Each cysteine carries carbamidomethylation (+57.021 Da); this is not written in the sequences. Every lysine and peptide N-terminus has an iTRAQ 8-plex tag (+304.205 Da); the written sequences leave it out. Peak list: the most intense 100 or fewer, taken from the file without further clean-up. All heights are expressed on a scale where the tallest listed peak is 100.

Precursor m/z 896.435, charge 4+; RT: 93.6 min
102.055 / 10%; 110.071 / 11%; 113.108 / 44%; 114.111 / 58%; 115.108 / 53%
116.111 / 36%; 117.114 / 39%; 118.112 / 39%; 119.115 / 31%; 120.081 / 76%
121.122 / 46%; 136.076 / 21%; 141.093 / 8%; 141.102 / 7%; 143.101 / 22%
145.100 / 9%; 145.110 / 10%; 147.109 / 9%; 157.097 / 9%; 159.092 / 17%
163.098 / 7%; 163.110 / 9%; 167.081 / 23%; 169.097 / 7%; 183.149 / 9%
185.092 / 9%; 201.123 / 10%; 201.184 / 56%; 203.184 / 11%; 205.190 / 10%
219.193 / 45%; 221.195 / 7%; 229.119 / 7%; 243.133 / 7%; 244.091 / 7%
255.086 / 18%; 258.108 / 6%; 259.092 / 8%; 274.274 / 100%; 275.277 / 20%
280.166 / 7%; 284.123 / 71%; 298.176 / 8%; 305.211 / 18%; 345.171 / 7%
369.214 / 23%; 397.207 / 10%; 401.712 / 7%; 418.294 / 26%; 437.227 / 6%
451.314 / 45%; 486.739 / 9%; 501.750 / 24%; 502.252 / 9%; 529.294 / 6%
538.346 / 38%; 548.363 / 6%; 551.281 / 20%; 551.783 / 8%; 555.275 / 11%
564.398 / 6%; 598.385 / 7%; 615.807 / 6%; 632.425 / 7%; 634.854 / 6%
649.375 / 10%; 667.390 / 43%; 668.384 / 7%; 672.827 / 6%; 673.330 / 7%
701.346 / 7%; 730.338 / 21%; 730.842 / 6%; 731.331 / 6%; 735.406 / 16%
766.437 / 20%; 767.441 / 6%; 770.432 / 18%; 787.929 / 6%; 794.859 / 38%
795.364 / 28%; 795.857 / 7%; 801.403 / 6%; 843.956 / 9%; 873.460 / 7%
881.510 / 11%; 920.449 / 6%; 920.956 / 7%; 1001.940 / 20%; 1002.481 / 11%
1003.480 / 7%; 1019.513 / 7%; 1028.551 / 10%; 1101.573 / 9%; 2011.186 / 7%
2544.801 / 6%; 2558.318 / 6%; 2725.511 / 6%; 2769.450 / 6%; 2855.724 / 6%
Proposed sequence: SHCIAEVENDEMPADLPSLAADFVESK
Certainty: fairly confident
Mods: only the fixed ones | Theoretical neutral mass: 3581.7479 Da | Bonds covered: 15 of 26 | Organism: Homo sapiens | Order not shown by the fragments: S1-H2, M12-D15, L16-A21, D22-V24
Ions assigned: Imm-E 102.055, Imm-H 110.071, tag reporter 113.108, tag reporter 114.111, tag reporter 115.108, tag reporter 116.111, tag reporter 117.114, tag reporter 118.112, tag reporter 119.115, tag reporter 121.122, AAD internal 258.108, LPS-H2O internal 280.166, PAD internal 284.123, LPS internal 298.176, tag ion 305.211, b3(2+) 345.171, PSLA internal 369.214, PADL internal 397.207, b4(2+) 401.712, b5(2+) 437.227, y1 451.314, b6(2+) 501.750, b6(2+) 13C 502.252, b2 529.294, y2 538.346, b7(2+) 551.281, b7(2+) 13C 551.783, PSLAAD internal 555.275, b8(2+) 615.807, y3-H2O 649.375, y3 667.390, b9(2+) 672.827, b9(2+) 13C 673.330, b10(2+) 730.338, b10(2+) 13C 730.842, b11(2+) 794.859, b11(2+) 13C 795.364, b5 873.460, b15(2+) 1001.940, b6 1002.481, b6 13C 1003.480, y6 1028.551, b7 1101.573

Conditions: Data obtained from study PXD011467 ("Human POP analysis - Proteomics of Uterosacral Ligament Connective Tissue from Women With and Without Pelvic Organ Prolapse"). Biological source: Homo sapiens. Digestion of the proteins employed trypsin. Spectra were acquired on Q Exactive.